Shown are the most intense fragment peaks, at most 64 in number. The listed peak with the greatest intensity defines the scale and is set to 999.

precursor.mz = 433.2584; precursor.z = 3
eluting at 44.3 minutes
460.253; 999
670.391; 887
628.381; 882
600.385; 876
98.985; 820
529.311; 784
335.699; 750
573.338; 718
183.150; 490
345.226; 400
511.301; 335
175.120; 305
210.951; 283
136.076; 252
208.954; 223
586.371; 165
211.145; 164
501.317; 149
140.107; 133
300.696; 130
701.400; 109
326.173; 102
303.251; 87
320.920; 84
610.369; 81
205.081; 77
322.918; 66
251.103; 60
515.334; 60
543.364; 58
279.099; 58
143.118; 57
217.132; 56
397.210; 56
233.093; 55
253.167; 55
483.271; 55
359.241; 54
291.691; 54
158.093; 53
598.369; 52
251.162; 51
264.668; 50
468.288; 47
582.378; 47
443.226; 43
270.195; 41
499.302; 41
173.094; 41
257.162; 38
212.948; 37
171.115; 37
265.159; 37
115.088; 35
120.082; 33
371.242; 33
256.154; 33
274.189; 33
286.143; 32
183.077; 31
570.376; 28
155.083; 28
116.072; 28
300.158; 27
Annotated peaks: 175.120 is y1 +R; 274.189 is y2 +V; 345.226 is y3 +A; 460.253 is y4 +D; 573.338 is y5 +L; 670.391 is y6 +P; 335.699 is y6++; 270.195 is b2 +LR; 371.242 is b3 +T; 529.311 is b5 +AS; 265.159 is b5++; 628.381 is b6 +V; 158.093 is y1-NH3; 257.162 is y2-NH3; 443.226 is y4-NH3; 253.167 is b2-NH3; 511.301 is b5-H2O; 256.154 is b5-H2O++; 610.369 is b6-H2O; 501.317 is a5; 600.385 is a6; 143.118 is internal-AV-CO; 155.083 is internal-TA-H2O; 171.115 is internal-AV; 173.094 is internal-TA; 183.150 is internal-PL-CO; 211.145 is internal-PL; 286.143 is internal-DAV; 300.158 is internal-LDA; 326.173 is internal-PLD; 397.210 is internal-PLDA
Peptide: LRTASVPLDAVR (prob. 99%)
Modified residues: none | Molecular formula: C56H100N18O17 | Precursor mass error: +1.5 ppm | Matched intensity: 71% | Backbone bonds with an ion: 9 of 11 | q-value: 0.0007 | Measured neutral mass: 1296.753 Da | Residues whose order the peaks leave open: L1-R2, A4-S5

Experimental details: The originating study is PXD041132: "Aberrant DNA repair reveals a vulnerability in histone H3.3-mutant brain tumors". The sample comes from Homo sapiens. Conditions of this sample: strain: U2OS; material: cells (histone gel bands from total extract). The protease here was trypsin. Acquisition: HCD on Q Exactive HF.